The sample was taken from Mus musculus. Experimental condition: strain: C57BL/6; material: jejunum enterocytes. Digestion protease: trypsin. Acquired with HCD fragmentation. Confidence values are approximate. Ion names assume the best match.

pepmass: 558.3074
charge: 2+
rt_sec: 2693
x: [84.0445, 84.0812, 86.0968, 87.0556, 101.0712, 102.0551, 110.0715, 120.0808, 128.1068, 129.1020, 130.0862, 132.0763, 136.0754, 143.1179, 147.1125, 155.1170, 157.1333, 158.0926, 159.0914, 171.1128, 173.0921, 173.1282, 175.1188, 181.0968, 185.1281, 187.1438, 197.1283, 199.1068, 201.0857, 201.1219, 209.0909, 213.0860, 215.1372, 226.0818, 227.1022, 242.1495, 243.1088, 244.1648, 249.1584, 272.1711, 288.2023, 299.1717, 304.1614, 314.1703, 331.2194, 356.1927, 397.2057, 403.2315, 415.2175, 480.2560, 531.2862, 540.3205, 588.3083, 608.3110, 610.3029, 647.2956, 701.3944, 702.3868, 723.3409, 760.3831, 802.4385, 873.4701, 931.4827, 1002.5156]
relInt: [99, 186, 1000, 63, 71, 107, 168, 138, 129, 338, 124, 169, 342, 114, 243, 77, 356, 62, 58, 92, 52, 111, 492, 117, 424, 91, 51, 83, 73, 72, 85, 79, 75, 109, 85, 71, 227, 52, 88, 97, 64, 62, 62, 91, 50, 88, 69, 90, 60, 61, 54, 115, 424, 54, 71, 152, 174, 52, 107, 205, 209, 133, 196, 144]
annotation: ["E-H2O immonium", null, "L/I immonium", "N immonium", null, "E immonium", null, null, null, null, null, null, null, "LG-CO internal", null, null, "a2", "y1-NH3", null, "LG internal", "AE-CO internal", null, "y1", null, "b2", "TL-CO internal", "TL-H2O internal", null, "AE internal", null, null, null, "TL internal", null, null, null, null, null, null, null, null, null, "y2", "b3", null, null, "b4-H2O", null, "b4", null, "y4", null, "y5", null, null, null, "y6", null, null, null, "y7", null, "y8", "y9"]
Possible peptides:
1. IAETLGNIER | 99%
Chemical formula: C47H82N14O17
Precursor mass error: +1.8 ppm
Share of listed intensity explained: 50%
Organism: Mus musculus
Likely also present: NQLIEDVER [z=2] - b2 (243.1088) | b3 (356.1927) | y3 (403.2315) | y5 (647.2956) | y6 (760.3831) | y7 (873.4701)